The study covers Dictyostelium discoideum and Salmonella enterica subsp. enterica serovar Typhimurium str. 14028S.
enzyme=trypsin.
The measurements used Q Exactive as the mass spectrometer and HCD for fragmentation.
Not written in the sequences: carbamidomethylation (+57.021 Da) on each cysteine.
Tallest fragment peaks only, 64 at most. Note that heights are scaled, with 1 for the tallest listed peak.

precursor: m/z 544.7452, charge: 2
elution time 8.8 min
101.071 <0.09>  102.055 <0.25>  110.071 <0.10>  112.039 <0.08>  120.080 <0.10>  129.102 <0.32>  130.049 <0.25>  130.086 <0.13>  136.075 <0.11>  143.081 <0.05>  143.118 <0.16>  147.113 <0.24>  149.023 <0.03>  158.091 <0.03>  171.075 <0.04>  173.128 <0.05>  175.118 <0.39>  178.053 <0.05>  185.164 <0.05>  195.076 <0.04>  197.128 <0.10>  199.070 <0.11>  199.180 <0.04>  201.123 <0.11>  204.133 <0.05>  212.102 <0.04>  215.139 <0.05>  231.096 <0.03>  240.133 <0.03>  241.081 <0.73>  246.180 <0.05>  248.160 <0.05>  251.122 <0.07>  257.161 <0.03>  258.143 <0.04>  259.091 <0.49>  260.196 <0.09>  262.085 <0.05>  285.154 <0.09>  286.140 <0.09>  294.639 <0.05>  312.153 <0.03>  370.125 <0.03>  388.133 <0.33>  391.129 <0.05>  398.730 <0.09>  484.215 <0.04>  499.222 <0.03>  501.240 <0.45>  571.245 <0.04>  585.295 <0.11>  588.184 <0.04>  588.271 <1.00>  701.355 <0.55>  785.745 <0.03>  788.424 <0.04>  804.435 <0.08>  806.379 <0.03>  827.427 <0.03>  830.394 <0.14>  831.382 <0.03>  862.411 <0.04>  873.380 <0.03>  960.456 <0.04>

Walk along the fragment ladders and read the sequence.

Neutral precursor mass: 1087.476 Da, from m/z 544.7452 at charge 2+.

y ladder from the C-terminus, baseline water + proton = 19.018:
y1 175.118: +156.100 = R
y? 501.240: +326.122 = possibly Y + Y
y? 588.271: +87.031 = S
y? 701.355: +113.084 = L/I
y? 830.394: +129.039 = E
The gap from the last y ion to the whole peptide (MH+) is 258.09, which corresponds to possibly E + E

Start at 1.007 (a proton) and follow the b series from the N-terminus:
b1 130.049: +129.042 = possibly E
b2 259.091: +129.042 = E
b3 388.133: +129.042 = E

Combined: [129.042]EELS[326.122]R. These steps give only the mass of each gap. Read L as L or I.

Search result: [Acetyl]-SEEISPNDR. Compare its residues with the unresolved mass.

129.042 Da is [Acetyl]-S, whose residues add up to 129.043.
326.122 Da is PND, whose residues add up to 326.123.
Calculated mass 1087.478 Da; observed 1087.476 Da.

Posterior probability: 0.99
Peak labels: 588.27 is y(5), 241.08 is b(2)-H2O, 701.36 is y(6), 259.09 is b(2), 501.24 is y(4), 175.12 is y(1), 388.13 is b(3), 102.06 is a(1), 130.05 is b(1), 830.39 is y(7), 201.12 is internal IS, 251.12 is y(4)^2, 173.13 is internal IS-CO, 294.64 is y(5)^2, 484.22 is y(4)-NH3, 571.25 is y(5)-NH3, 212.10 is internal PN, 158.09 is y(1)-NH3, 370.13 is b(3)-H2O, 231.10 is a(2)